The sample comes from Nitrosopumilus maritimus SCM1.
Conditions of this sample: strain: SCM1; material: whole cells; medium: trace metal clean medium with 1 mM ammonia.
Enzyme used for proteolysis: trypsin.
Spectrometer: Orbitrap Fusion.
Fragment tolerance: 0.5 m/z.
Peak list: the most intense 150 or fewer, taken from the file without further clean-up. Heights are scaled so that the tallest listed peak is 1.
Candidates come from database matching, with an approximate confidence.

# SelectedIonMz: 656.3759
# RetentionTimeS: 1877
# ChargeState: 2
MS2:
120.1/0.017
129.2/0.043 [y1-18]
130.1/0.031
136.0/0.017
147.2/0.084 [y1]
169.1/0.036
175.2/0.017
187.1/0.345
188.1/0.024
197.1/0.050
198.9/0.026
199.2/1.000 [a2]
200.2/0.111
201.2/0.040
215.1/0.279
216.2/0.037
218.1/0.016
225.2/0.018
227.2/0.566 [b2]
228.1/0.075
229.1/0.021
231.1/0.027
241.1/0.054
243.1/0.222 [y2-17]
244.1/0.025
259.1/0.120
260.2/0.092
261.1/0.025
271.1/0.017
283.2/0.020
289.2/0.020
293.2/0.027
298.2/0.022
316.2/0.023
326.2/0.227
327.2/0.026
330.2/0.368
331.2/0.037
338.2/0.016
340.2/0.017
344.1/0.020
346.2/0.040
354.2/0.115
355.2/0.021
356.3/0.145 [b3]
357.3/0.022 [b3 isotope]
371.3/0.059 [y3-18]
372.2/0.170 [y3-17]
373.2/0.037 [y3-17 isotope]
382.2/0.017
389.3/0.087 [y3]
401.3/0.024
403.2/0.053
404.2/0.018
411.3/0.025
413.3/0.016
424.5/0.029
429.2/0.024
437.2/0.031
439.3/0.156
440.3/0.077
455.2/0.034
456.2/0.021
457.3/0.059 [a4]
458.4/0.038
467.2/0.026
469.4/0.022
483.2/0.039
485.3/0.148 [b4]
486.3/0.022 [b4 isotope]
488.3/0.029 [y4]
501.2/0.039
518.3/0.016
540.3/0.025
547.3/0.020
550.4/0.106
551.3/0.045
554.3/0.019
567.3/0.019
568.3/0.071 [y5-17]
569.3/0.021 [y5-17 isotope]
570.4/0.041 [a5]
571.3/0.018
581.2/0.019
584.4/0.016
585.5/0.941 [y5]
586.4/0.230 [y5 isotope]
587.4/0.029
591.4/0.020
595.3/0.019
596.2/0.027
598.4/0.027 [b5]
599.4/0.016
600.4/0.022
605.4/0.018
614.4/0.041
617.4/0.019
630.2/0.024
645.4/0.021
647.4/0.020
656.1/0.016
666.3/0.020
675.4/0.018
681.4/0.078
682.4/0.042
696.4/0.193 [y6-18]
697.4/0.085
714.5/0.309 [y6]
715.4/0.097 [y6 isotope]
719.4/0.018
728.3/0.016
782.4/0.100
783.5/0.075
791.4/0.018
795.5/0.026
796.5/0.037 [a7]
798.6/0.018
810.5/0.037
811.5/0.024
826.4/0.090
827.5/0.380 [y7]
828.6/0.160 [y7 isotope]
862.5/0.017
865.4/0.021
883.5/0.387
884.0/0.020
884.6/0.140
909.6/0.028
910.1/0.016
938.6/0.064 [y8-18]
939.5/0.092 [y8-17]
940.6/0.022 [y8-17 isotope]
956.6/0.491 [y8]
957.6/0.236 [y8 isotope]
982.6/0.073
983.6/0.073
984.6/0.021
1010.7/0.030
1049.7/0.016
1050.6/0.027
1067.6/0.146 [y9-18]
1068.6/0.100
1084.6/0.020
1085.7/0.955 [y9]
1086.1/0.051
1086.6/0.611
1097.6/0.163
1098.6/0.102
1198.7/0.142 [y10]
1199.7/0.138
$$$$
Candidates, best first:
#1 ILEELEPVEIK (prob. 99%)
Modifications: none
Molecular formula: C60H102N12O20
Theoretical neutral mass: 1310.7333 Da
Error: +3.0 ppm
Precursor neutral mass: 1310.737 Da